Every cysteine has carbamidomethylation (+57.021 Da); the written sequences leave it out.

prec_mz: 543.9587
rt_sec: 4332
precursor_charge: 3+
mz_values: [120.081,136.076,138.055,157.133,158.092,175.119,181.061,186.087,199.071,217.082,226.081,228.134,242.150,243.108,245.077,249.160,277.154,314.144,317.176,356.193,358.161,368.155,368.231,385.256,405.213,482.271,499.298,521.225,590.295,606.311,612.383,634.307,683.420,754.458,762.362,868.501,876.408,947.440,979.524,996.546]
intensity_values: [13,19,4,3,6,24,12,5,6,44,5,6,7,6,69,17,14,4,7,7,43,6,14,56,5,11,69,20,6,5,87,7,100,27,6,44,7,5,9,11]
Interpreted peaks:
683.420  y6
612.383  y5
499.298  y4
245.077  b2
385.256  y3
217.082  a2
868.501  y8
358.161  b3
754.458  y7
175.119  y1
521.225  b4
136.076  immonium Y
249.160  internal-LY-CO
277.154  internal-LY
368.231  y3-NH3
482.271  y4-NH3
979.524  y9-NH3
242.150  internal-LQ
634.307  b5
356.193  internal-LQN
876.408  b7
762.362  b6
243.108  internal-QN
158.092  y1-NH3
228.134  internal-LN
947.440  b8
186.087  internal-NA
405.213  internal-YLQ
606.311  a5
314.144  internal-QNA
Rank 1: DELYLQNAALNPLR (99%)
Modifications: none
Explained intensity: 91%
Cleavages seen: 11 of 13
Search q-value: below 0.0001
Observed mass: 1628.854 Da
Residues whose order the peaks leave open: D1-E2, P12-L13

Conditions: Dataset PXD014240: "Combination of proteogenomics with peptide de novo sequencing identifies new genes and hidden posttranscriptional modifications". Species: Sordaria macrospora. Conditions of this sample: strain: R19027 (wild type); genotype: wild type; genome: PRJNA391581; material: mycelium; time: 7 days; medium: BMM liquid medium; method: trypsin digestion, pH 8. Protease used: trypsin.